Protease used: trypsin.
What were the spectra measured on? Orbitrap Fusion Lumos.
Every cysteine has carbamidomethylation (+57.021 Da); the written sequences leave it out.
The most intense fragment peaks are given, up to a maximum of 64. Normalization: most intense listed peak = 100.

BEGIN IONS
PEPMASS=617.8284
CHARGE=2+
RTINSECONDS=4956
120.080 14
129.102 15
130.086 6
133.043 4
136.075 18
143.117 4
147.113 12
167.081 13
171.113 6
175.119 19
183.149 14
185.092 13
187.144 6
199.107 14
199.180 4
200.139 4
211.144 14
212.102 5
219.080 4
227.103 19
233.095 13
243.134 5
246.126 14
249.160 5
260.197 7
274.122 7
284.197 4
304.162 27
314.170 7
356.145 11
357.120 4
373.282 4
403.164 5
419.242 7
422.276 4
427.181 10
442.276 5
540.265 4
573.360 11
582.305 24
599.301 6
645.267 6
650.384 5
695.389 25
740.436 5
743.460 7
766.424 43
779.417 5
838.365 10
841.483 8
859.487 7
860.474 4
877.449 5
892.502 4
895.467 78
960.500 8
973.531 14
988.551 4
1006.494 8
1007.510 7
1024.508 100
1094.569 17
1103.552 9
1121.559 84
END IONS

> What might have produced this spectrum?
* LPEEALYMIR [99%]

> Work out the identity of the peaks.
136.075: imm. Y; 175.119: y1; 183.149: a2; 199.107: internal PE-CO; 211.144: b2; 227.103: internal PE; 314.170: internal EAL; 356.145: internal PEE; 419.242: y3; 427.181: internal PEEA; 540.265: b5; 582.305: y4; 695.389: y5; 766.424: y6; 895.467: y7; 1006.494: y8-H2O; 1024.508: y8; 1103.552: y9-H2O; 1121.559: y9

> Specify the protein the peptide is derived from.
Inositol oxygenase (g.14520, A0A1B6FK02, Cuerna arida), residues 140 to 149 (shared; other genes: 1).

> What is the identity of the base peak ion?
For m/z 1024.508, the assignment is y8: the last 8 residues (EEALYMIR), charge 1+.

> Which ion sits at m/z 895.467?
mz=895.467; ion=y7; description=the last 7 residues (EALYMIR), charge 1+